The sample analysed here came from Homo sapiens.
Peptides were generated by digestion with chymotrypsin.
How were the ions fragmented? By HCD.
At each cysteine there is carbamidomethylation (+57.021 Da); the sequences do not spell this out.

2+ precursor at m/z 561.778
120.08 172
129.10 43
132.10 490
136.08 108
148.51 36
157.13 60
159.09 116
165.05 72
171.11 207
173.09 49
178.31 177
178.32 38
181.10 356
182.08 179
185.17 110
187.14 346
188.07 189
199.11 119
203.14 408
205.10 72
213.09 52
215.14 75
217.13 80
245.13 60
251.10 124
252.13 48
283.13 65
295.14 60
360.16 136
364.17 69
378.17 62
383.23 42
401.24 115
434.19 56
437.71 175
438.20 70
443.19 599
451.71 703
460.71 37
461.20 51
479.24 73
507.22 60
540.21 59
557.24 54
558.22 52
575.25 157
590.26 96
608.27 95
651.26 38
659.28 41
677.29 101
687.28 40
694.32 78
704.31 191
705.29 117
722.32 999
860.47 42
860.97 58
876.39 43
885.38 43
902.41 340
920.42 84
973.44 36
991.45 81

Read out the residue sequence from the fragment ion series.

Precursor neutral mass is 1121.541 Da (m/z 561.778, charge state 2+).

For the y series, read from the C-terminus and start from water plus a proton (19.018):
y1 132.10: +113.08 = L/I
y2 203.14: +71.04 = A
y4 401.24: +198.10 = a gap consistent with P + T
End of the y ladder to MH+: 721.31 = a gap, left open

The b-ion series, read from the N-terminus, with a start of 1.007 (one proton):
b2 245.13: +244.12 = a gap consistent with F + P, or L/I + M
b3 360.16: +115.03 = D
b4 507.22: +147.06 = F
b5 608.27: +101.05 = T
b6 722.32: +114.05 = N
b8 920.42: +198.10 = a gap consistent with P + T
b9 991.45: +71.03 = A
Gap between the last b ion and the whole peptide (MH+, less water): 113.09 = L/I

What the steps support is [gap 244.12]DFTN[gap 198.10]AL; they leave the rest open. Mass does not tell L from I, so L stands for either.

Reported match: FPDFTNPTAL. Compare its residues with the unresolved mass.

244.12: FP, 244.121 by calculation
198.10: PT, 198.100 by calculation
The peptide's calculated mass is 1121.539 Da.

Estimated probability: 0.98
Assigned peaks: {"b6": 722.32, "y1": 132.10, "y2": 203.14, "int(PT-H2O)": 181.10, "b8-H2O": 902.41, "int(PT-CO)": 171.11, "b6-H2O": 704.31, "imm. F": 120.08, "int(PDFTN)": 575.25, "b3": 360.16, "int(PT)": 199.11, "b6-NH3": 705.29, "y4": 401.24, "b5-H2O": 590.26, "b5": 608.27, "b8": 920.42, "b9": 991.45, "a2": 217.13, "a6": 694.32, "b2": 245.13, "b4": 507.22, "int(PD)": 213.09, "int(PDFT)": 461.20, "int(TA)": 173.09, "y4-H2O": 383.23, "b9-H2O": 973.44}